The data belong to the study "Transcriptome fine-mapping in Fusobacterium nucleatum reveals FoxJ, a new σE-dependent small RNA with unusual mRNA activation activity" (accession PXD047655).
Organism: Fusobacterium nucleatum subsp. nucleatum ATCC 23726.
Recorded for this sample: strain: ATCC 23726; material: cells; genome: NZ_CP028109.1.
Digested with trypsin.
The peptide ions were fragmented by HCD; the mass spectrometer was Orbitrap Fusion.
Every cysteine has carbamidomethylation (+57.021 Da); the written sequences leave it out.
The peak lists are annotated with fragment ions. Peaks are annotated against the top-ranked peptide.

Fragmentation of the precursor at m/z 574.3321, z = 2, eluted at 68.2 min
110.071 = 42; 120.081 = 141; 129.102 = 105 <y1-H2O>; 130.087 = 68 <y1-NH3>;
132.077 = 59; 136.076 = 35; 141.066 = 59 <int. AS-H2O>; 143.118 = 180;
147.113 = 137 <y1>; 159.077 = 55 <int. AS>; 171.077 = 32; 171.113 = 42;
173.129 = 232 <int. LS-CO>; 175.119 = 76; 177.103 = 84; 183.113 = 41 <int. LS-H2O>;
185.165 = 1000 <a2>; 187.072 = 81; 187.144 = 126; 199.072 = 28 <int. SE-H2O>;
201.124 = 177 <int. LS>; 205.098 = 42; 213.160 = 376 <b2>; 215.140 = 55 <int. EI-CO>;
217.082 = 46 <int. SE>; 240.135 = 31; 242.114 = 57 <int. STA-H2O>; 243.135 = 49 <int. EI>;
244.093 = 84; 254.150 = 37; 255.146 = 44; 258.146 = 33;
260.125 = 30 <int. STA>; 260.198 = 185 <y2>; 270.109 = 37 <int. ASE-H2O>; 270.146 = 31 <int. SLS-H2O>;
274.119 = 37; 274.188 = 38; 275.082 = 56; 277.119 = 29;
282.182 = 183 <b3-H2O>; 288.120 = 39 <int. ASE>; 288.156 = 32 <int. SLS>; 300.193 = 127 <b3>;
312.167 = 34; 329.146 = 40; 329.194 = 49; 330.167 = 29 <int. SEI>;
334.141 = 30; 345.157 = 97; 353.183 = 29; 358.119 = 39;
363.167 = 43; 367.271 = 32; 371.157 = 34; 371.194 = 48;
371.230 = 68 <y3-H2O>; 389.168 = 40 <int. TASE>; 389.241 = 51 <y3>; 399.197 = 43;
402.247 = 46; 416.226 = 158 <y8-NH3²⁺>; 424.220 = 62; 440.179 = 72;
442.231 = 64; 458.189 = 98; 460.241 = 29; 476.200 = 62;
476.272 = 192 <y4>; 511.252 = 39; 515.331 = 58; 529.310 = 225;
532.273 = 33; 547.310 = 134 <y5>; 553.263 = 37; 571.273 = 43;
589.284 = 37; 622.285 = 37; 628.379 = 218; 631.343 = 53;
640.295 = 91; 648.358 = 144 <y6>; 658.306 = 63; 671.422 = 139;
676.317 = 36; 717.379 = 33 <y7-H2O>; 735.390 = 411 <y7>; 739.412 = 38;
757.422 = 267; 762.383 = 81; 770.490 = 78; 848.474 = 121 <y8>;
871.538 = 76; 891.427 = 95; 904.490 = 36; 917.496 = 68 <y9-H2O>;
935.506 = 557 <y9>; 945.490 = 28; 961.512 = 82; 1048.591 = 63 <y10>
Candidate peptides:
  VLSLSTASEIK	0.99
Modifications: none | Precursor mass error: +0.0 ppm | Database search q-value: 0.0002 | Source protein: Phosphoenolpyruvate-protein phosphotransferase (ptsP, D5RFR8) | Residues: 555-565 | Precursor neutral mass: 1146.650 Da